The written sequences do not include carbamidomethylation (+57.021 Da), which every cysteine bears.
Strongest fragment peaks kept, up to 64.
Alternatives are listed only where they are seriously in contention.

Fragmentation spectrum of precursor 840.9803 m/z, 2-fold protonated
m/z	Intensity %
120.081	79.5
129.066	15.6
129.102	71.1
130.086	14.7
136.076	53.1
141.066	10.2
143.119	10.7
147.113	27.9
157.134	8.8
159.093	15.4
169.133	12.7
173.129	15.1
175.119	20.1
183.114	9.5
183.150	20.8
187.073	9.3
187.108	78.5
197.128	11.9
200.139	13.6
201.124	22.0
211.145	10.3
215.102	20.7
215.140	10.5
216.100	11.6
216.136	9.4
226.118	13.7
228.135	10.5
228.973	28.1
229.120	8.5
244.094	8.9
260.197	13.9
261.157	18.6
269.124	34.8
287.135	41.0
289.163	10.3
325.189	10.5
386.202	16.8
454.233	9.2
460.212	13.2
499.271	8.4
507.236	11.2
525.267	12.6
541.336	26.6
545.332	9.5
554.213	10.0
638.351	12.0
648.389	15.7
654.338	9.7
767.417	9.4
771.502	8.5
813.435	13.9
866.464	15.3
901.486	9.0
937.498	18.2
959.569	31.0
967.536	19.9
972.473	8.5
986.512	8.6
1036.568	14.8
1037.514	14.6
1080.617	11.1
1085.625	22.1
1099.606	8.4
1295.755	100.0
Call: ASQVPINEALLDAVIK
Posterior probability: 0.90
Theoretical neutral mass: 1679.9458 Da; Precursor error: +0.2 ppm; Share of listed intensity explained: 34%; Bond coverage: 7 of 15; Observed mass: 1679.946 Da; Specificity: one end was not made by the enzyme; Order not shown by the fragments: A1-Q3, P5-I6, N7-A9, D12-V14
Peak assignments: 147.11 y1, 260.20 y2, 545.33 y5, 771.50 y7, 1085.63 y10, 1295.76 y12, 648.39 y12^2, 287.14 b3, 386.20 b4, 129.10 y1-H2O, 130.09 y1-NH3, 141.07 b2-H2O, 269.12 b3-H2O, 325.19 int(QVP), 454.23 int(PINE), 525.27 int(PINEA), 638.35 int(PINEAL)

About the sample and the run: Recorded for this sample: organism: Metallosphaera javensis and Candidatus Micrarchaeota ARM-1; material: whole cells; treatment: co-culture with symbiont ARM-1. Digestion protease: trypsin. Spectra were acquired by HCD fragmentation; the instrument was Orbitrap Exploris 480.